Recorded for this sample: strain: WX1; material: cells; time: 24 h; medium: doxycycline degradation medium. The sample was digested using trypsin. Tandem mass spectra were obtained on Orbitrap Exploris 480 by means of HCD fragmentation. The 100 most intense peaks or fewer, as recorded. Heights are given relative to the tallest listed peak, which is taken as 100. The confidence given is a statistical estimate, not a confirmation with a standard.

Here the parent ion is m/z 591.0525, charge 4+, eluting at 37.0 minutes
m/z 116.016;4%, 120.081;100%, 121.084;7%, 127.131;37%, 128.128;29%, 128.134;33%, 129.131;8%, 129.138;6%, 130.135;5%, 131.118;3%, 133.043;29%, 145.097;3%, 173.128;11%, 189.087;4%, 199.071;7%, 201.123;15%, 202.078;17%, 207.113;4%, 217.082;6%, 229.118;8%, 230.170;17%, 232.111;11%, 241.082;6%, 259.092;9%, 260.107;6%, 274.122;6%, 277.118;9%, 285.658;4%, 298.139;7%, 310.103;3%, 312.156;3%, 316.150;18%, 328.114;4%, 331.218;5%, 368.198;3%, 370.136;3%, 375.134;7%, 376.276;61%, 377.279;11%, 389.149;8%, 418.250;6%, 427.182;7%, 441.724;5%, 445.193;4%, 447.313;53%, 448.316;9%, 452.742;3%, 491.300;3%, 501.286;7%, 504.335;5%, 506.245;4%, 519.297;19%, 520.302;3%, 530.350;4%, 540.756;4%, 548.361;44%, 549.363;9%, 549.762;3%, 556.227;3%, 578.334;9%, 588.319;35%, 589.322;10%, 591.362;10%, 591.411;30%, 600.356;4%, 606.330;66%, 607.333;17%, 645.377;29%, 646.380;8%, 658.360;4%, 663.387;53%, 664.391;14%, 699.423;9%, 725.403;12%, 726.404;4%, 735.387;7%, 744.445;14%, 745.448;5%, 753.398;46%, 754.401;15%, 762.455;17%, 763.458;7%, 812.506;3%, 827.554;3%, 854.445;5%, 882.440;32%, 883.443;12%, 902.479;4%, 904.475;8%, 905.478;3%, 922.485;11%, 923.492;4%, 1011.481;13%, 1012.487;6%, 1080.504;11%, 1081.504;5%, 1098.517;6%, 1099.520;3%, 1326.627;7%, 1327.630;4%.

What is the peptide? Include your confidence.
- [TMT6plex]-TSTSFEESLDLC[Carbamidomethyl]VDTAK[TMT6plex], probability 0.99

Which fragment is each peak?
[(376.28, "y1"), (447.31, "y2"), (548.36, "y3"), (663.39, "y4"), (762.46, "y5"), (922.49, "y6"), (331.22, "b1"), (418.25, "b2"), (519.30, "b3"), (606.33, "b4"), (753.40, "b5"), (882.44, "b6"), (1011.48, "b7"), (1098.52, "b8"), (1326.63, "b10"), (530.35, "y3-18"), (645.38, "y4-18"), (744.45, "y5-18"), (904.48, "y6-18"), (452.74, "y6-18^2+"), (501.29, "b3-18"), (588.32, "b4-18"), (735.39, "b5-18"), (1080.50, "b8-18"), (491.30, "a3"), (578.33, "a4"), (725.40, "a5"), (854.45, "a6"), (173.13, "SL-28 internal"), (189.09, "ST internal"), (199.07, "ES-18 internal"), (201.12, "SL internal"), (217.08, "ES internal"), (229.12, "LD internal"), (232.11, "C[Carbamidomethyl]V-28 internal"), (241.08, "EE-18 internal"), (259.09, "EE internal"), (260.11, "C[Carbamidomethyl]V internal"), (274.12, "LC[Carbamidomethyl] internal"), (277.12, "FE internal"), (298.14, "SLD-18 internal"), (316.15, "SLD internal"), (375.13, "C[Carbamidomethyl]VD internal"), (389.15, "DLC[Carbamidomethyl] internal"), (445.19, "ESLD internal"), (120.08, "imm F"), (133.04, "imm C(cam)"), (230.17, "cleaved tag"), (127.13, "tag reporter"), (128.13, "tag reporter"), (128.13, "tag reporter"), (129.13, "tag reporter"), (129.14, "tag reporter"), (130.14, "tag reporter"), (121.08, "imm F 13C"), (377.28, "y1 13C"), (448.32, "y2 13C"), (520.30, "b3 13C"), (549.36, "y3 13C"), (589.32, "b4-18 13C"), (607.33, "b4 13C"), (646.38, "y4-18 13C"), (664.39, "y4 13C"), (726.40, "a5 13C"), (745.45, "y5-18 13C"), (754.40, "b5 13C"), (763.46, "y5 13C"), (883.44, "b6 13C"), (905.48, "y6-18 13C"), (923.49, "y6 13C"), (1012.49, "b7 13C"), (1081.50, "b8-18 13C"), (1099.52, "b8 13C"), (1327.63, "b10 13C")]